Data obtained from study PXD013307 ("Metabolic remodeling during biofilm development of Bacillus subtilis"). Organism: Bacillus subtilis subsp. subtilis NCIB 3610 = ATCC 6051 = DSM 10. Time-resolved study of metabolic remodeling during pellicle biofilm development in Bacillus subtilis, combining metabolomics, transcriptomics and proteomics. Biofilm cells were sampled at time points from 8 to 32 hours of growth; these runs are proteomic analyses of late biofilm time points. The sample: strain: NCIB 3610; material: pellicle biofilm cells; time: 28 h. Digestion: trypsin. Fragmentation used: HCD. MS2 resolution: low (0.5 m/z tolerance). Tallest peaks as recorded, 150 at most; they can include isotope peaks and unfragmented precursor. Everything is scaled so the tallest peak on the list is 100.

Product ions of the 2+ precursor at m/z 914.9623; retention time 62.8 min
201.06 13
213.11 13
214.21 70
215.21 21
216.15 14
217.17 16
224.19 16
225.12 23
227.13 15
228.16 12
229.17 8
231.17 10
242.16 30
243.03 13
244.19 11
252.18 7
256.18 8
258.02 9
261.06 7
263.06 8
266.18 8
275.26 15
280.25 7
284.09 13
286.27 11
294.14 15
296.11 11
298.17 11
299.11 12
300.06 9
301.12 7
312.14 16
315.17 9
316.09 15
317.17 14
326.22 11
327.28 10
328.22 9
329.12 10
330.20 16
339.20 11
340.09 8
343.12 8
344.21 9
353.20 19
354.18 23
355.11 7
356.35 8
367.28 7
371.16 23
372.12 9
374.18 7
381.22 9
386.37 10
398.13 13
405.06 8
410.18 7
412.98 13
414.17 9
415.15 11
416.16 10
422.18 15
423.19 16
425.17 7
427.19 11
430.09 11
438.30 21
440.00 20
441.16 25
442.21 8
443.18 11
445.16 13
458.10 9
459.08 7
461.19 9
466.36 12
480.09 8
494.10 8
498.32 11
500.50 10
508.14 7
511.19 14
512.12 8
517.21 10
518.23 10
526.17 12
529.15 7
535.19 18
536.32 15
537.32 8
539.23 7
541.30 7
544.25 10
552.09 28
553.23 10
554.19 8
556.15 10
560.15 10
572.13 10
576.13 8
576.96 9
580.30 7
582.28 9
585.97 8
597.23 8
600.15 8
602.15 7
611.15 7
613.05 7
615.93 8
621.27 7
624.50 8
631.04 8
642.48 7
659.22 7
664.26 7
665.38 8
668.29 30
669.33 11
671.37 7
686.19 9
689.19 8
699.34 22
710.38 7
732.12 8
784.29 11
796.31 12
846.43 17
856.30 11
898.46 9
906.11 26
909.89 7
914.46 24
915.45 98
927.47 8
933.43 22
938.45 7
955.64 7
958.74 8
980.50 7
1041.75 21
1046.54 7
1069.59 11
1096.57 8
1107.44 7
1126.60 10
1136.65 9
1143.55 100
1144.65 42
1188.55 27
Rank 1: QIESLDPLSFFNYGAK
Reliability: almost certain
Modifications: none
Molecular formula: C85H125N19O26
Calculated monoisotopic mass: 1827.9043 Da
Precursor mass error: +3.1 ppm
Matched intensity: 29%
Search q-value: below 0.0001
From protein: Isochorismate synthase MenF (menF, P23973)
Species: Bacillus subtilis
Neutral mass: 1827.910 Da
Order taken from the database: Q1-I2, S4-D6, F11-N12, G14-K16
Peak assignments:
| m/z | ion |
|---|---|
| 201.06 | y2-NH3 |
| 214.21 | a2 |
| 224.19 | b2-H2O |
| 225.12 | b2-NH3 |
| 242.16 | b2 |
| 275.26 | y3 |
| 343.12 | a3 |
| 353.20 | b3-H2O |
| 354.18 | b3-NH3 |
| 355.11 | b3-NH3 isotope |
| 371.16 | b3 |
| 438.30 | y4 |
| 441.16 | b4-NH3 |
| 442.21 | b4-NH3 isotope |
| 535.19 | y5-NH3 |
| 668.29 | b6-H2O |
| 699.34 | y6 |
| 846.43 | y7 |
| 906.11 | precursor-H2O^2+ |
| 933.43 | y8 |
| 1046.54 | y9 |
| 1143.55 | y10 |
| 1144.65 | y10 isotope |